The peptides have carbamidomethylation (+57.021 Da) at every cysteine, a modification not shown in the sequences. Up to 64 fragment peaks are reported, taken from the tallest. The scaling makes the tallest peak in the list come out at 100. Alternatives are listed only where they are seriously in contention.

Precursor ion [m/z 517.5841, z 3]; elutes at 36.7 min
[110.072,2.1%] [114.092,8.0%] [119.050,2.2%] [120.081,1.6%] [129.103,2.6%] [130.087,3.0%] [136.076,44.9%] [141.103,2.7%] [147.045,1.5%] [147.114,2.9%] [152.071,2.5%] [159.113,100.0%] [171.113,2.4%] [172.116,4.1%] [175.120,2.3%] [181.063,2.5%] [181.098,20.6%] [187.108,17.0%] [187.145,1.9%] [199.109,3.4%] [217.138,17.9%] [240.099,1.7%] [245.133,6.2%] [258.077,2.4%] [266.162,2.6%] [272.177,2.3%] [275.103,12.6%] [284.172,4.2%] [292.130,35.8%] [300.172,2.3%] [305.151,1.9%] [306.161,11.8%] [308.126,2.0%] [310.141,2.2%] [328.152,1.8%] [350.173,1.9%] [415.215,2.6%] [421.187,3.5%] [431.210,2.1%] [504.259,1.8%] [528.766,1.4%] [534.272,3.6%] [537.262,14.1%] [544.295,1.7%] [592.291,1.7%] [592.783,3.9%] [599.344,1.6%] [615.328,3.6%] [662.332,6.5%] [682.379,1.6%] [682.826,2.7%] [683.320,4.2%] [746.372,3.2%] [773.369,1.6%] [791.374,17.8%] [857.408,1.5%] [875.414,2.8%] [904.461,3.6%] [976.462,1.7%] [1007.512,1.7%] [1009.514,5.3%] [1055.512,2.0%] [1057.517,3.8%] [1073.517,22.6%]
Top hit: SVYQPTEMALM(ox)HK
Confidence: 85%
Lower-ranked matches: SVYQPTEM(ox)ALMHK, probability 10%
Modifications: oxidation on M11
Monoisotopic mass: 1549.7269 Da
Error: +2.3 ppm
Intensity explained: 68%
Bonds covered: 11 of 12
Protein match: G-protein coupled receptor family C group 5 member C (GPRC5C, Q9NQ84)
Protein positions: 368-380
Taxon: Homo sapiens
What each peak is, assuming the first:
147.114	y1
284.172	y2
431.210	y3
544.295	y4
615.328	y5
746.372	y6
875.414	y7
976.462	y8
1073.517	y9
537.262	y9²⁺
682.826	y11²⁺
187.108	b2
350.173	b3
129.103	y1-H2O
130.087	y1-NH3
266.162	y2-H2O
857.408	y7-H2O
1009.514	y9-CH4SO
1055.512	y9-H2O
592.291	y10-H2O²⁺
592.783	y10-NH3²⁺
159.113	a2
171.113	int PT-CO
181.098	int PT-H2O
199.109	int PT
292.130	int YQ
310.141	int PTE-H2O
328.152	int PTE
110.072	imm(H)
136.076	imm(Y)

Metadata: The sample was taken from Homo sapiens. Fragmentation technique: HCD.